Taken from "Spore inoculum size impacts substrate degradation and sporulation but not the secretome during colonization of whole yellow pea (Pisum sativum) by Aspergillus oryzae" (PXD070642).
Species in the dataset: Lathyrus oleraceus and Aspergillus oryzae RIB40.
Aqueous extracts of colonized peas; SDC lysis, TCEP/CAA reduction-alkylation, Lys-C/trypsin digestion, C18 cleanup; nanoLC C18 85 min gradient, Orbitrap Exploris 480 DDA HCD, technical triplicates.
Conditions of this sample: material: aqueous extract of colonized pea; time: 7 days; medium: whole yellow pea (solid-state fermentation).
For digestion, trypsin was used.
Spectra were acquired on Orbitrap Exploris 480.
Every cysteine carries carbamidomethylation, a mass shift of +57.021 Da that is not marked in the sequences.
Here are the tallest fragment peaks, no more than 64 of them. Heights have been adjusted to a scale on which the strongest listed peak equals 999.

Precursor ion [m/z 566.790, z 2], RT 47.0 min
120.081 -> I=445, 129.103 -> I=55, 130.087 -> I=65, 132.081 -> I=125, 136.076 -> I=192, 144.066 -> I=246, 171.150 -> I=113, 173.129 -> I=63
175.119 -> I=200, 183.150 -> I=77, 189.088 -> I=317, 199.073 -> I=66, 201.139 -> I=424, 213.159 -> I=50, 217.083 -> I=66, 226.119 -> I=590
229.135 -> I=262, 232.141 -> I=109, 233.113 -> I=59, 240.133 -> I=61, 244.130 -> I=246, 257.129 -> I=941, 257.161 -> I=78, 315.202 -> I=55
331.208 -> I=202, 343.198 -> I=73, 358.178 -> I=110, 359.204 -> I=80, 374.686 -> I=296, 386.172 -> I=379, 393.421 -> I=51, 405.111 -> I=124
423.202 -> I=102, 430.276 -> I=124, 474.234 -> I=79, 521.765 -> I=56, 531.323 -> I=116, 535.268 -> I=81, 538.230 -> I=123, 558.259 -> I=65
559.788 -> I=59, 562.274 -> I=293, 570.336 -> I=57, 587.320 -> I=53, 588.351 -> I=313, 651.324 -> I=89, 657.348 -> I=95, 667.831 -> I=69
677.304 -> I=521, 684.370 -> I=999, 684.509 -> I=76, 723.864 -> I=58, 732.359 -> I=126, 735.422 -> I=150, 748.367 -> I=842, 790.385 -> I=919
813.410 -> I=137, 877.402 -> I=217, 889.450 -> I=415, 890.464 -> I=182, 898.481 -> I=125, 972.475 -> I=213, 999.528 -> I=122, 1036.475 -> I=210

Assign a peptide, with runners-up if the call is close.
GSVVLDSNWR (0.99)

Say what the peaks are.
175.12 is y1, 226.12 is b3-H2O, 244.13 is b3, 315.20 is a4, 343.20 is b4, 562.27 is y4, 677.30 is y5, 790.39 is y6, 889.45 is y7
Probable second peptide in the scan: DTETDHTYFGTVVGR/3 at m/z 566.60, with 217.08 is b2, 232.14 is y2, 331.21 is y3, 430.28 is y4, 531.32 is y5, 588.35 is y6, 898.48 is y8, 999.53 is y9